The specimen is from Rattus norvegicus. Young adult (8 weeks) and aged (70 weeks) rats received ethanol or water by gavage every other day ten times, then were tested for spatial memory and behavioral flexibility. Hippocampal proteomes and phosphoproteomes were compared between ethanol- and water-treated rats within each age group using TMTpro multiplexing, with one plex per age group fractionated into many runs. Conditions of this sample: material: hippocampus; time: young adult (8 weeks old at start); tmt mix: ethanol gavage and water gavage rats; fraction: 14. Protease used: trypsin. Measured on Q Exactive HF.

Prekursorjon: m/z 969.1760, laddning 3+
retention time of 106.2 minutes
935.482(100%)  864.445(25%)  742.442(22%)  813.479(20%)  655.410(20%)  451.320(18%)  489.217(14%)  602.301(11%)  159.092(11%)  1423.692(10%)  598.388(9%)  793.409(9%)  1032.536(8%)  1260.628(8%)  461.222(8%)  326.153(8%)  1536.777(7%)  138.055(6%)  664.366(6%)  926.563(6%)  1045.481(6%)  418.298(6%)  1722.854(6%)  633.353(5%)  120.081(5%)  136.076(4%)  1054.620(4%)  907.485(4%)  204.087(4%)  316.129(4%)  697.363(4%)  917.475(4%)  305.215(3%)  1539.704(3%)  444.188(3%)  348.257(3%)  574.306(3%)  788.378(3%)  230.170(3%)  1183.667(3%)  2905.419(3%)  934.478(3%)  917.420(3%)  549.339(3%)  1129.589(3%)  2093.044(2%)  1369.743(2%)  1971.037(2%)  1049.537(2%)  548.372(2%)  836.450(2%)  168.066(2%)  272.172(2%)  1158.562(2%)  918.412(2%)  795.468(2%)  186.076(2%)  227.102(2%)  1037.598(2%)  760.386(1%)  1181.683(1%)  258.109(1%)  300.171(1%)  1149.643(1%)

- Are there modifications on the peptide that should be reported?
  Yes, the peptide is modified: a TMTpro tag on the N-terminus and a TMTpro tag on K20.

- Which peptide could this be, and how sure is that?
  [TMTpro]-LMDEAAPPMYIWEQLASGFK[TMTpro]
Match confidence: 99%

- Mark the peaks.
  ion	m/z
y(1)+	451.320
y(2)+	598.388
y(3)+	655.410
y(4)+	742.442
y(5)+	813.479
y(6)+	926.563
y(7)+	1054.620
y(8)+	1183.667
y(9)+	1369.743
y(14)+	1971.037
b(1)+	418.298
b(2)+	549.339
b(3)+	664.366
b(4)+	793.409
b(5)+	864.445
b(6)+	935.482
b(7)+	1032.536
b(8)+	1129.589
b(9)+	1260.628
b(10)+	1423.692
b(11)+	1536.777
b(12)+	1722.854
b(15)+	2093.044
y(5)-H2O+	795.468
y(7)-NH3+	1037.598
b(6)-H2O+	917.475
a(5)+	836.450
a(6)+	907.485
int EQ	258.109
int IW	300.171
int WE	316.129
int PPM	326.153
int WEQ	444.188
int PPMY	489.217
int PPMYI	602.301
int PPMYIW	788.378
imm(F)	120.081
imm(Y)	136.076
imm(W)	159.092
cleaved tag	305.215